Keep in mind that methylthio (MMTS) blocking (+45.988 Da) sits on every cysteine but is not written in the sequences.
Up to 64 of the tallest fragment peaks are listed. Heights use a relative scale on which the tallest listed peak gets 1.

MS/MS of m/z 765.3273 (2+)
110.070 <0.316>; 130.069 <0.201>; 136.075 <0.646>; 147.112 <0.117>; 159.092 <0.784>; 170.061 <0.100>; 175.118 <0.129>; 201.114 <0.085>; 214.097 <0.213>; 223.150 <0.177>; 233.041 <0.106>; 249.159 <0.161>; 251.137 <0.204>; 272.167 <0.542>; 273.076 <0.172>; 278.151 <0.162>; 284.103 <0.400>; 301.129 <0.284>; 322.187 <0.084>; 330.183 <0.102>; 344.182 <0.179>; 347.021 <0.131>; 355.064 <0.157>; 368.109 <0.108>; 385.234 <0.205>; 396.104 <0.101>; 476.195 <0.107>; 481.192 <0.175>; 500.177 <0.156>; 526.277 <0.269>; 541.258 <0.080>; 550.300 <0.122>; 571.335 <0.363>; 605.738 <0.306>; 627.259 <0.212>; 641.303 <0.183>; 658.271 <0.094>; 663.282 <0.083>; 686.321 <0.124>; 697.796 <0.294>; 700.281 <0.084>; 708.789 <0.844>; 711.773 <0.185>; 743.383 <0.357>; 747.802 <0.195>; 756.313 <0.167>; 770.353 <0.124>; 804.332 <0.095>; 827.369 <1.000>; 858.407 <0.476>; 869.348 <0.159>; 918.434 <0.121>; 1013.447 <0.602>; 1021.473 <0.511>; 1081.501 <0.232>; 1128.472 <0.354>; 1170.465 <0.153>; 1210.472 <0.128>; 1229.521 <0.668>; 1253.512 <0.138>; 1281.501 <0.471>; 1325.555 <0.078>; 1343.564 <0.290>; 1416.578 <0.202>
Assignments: imm. W (159.092) | y1 (175.118) | b2-NH3 (284.103) | b2 (301.129) | y2 (322.187) | b4-NH3 (500.177) | y4 (526.277) | y5 (641.303) | y11-H2O^2 (663.282) | precursor-H2O^2 (756.313) | y6 (770.353) | y7 (827.369) | y8 (1013.447) | y9 (1128.472) | y10 (1229.521) | y11-H2O (1325.555) | y11 (1343.564)
Match: WNTDWGEDGFFR [almost certain, 99%]
Mass error: +1.9 ppm
Cleavages seen: 10 of 11
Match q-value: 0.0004

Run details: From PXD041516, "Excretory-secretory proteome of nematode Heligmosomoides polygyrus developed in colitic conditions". The sample derives from Heligmosomoides polygyrus bakeri. The sample: material: excretory-secretory products; time: L4 stage (6 days post infection). The proteins were cleaved with trypsin. Instrument = LTQ Orbitrap Elite.